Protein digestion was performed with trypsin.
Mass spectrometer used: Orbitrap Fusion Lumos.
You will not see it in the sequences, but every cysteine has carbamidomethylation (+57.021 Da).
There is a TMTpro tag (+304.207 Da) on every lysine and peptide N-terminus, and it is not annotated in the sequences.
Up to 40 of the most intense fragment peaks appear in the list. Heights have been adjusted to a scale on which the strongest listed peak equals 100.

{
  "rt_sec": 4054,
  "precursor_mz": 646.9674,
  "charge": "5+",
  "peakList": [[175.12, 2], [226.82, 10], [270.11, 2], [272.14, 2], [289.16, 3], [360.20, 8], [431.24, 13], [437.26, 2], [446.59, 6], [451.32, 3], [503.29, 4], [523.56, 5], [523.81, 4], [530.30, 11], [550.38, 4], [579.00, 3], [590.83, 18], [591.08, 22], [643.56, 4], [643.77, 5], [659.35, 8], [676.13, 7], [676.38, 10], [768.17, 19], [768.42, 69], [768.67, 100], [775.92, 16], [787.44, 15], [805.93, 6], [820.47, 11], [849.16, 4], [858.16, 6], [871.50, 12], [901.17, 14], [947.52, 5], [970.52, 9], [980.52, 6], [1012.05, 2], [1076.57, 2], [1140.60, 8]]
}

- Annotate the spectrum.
  175.12 (y1), 270.11 (int(PGD)), 272.14 (y3-17), 289.16 (y3), 360.20 (y4), 431.24 (y5), 446.59 (b6^3+), 503.29 (b8^3+), 530.30 (y6), 579.00 (b10^3+), 643.56 (precursor-17^5+), 643.77 (precursor-17^5+ isotope), 659.35 (y7), 787.44 (b16^3+), 805.93 (y16^2+), 820.47 (b17^3+), 858.16 (b18^3+), 871.50 (y9), 901.17 (b19^3+), 947.52 (y19^2+), 1012.05 (y20^2+), 1076.57 (y21^2+), 1140.60 (y12)

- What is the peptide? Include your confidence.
  - KGEREEVAINSLRPGDVIEVAAGGR (confident, 99%)